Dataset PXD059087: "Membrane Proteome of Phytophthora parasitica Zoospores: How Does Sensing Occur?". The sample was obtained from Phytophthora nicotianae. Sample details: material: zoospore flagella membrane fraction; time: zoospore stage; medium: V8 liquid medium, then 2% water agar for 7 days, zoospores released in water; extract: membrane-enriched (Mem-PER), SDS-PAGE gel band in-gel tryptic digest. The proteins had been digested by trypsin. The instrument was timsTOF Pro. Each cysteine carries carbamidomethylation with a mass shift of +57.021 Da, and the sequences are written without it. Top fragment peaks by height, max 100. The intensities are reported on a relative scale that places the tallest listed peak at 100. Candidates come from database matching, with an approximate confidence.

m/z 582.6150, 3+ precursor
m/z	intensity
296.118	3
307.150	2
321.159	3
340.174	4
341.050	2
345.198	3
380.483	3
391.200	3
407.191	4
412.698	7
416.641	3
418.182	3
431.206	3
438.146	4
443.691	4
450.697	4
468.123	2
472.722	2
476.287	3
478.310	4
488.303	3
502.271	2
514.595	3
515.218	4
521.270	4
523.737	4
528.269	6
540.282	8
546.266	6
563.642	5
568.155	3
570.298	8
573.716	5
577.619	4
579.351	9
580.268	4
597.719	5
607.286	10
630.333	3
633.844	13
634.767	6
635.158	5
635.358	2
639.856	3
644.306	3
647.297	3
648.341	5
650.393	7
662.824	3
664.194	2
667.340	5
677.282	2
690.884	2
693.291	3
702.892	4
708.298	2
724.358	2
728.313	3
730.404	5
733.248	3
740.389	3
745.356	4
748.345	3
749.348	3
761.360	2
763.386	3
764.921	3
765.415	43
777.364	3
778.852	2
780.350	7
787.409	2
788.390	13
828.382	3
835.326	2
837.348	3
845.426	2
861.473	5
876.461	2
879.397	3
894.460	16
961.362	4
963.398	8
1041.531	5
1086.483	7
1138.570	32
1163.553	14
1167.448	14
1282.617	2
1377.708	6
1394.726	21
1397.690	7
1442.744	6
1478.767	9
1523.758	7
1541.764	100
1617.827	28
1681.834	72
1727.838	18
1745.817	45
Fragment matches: y_4 at 478.310, y_5 +T at 579.351, y_6 +A at 650.393, y_7 +D at 765.415, y_8 +E at 894.460, y_9 +F at 1041.531, y_9 2+ at 521.270, y_10 +P at 1138.570, y_11 2+ +K at 633.844, y_12 +Q at 1394.726, y_13 +M(ox) at 1541.764, y_13 3+ at 514.595, b_11 2+ at 634.767, b_12 2+ +F at 708.298, y_8-H2O at 876.461, y_12-NH3 at 1377.708, y_13-H2O at 1523.758, b_5-NH3 2+ at 296.118, b_7-NH3 2+ at 418.182, b_8-H2O at 963.398, prec at 1745.817, ATFA internal at 391.200
Proposed sequence: GM(ox)M(ox)QKPFEDATFALK 0.99
Monoisotopic mass: 1744.8164 Da | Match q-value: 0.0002 | Measured neutral mass: 1744.823 Da | Residues the ladder does not order: G1-M2, A13-K15